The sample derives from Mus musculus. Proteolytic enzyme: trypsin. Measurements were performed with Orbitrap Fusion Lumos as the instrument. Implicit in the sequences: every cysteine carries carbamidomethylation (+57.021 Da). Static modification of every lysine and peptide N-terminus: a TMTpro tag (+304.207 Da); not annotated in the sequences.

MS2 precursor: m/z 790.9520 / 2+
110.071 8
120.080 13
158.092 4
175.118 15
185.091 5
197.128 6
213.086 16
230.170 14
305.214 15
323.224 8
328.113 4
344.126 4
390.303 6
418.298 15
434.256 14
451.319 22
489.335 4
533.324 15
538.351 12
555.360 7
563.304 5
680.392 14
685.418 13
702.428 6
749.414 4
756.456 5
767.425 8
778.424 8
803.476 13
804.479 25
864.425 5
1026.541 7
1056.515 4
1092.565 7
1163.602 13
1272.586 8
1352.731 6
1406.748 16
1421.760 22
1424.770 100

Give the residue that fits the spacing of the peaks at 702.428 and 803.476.
Gap: 101.048 | Match: threonine (T) | Residue mass: 101.048

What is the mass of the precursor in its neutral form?
1579.889 Da, calculated as (m/z − 1.00728) × 2.

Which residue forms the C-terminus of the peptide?
Arginine (R).

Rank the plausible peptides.
LASSDTFPVIAR 99%

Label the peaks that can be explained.
175.118  y1 +R
555.360  y5
702.428  y6 +F
803.476  y7 +T
1092.565  y10 +SSD
1163.602  y11 +A
418.298  b1 +L
489.335  b2 +A
778.424  b5 +SSD
1026.541  b7 +TF
158.092  y1-NH3
390.303  a1
120.080  F immonium
305.214  intact tag

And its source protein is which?
Cyclin-dependent kinase inhibitor 1C (Cdkn1c, P49919), residues 17 to 28.

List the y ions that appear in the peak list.
y1, y5, y6, y7, y10 and y11.

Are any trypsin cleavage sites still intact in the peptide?
Zero.